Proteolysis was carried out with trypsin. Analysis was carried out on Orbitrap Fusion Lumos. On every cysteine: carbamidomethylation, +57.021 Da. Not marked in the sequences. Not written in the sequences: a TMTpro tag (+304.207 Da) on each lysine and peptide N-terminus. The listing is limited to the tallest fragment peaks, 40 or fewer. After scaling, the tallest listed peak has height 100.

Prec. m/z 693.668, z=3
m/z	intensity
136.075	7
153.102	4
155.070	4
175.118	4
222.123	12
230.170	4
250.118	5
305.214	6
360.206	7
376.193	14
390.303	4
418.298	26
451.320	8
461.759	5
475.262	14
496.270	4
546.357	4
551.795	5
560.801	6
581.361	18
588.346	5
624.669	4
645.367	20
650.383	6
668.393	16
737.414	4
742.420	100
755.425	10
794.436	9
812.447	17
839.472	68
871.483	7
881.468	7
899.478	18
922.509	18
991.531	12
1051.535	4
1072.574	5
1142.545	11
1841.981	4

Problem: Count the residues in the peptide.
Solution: Residues: 17.

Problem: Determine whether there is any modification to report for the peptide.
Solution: Yes, it has phosphorylation on T8.

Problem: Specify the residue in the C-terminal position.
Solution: Arginine, symbol R.

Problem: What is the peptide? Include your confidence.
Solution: LYSSGSCT(ph)PPGLVGGSR (confident)

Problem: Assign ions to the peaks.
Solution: 136.075 Y immonium | 175.118 y_1 | 305.214 whole tag | 376.193 y_4 | 390.303 a_1 | 418.298 b_1 | 461.759 y_10-H3PO4^2+ | 475.262 y_5 | 581.361 b_2 | 588.346 y_6 | 645.367 y_7 | 650.383 b_3-H2O | 668.393 b_3 | 737.414 b_4-H2O | 742.420 y_8 | 755.425 b_4 | 794.436 b_5-H2O | 812.447 b_5 | 839.472 y_9 | 871.483 a_6 | 881.468 b_6-H2O | 899.478 b_6 | 922.509 y_10-H3PO4 | 1142.545 b_8-H3PO4

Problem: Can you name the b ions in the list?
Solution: b1, b2, b3, b4, b5 and b6.

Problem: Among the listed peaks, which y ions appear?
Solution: y1, y4, y5, y6, y7, y8 and y9.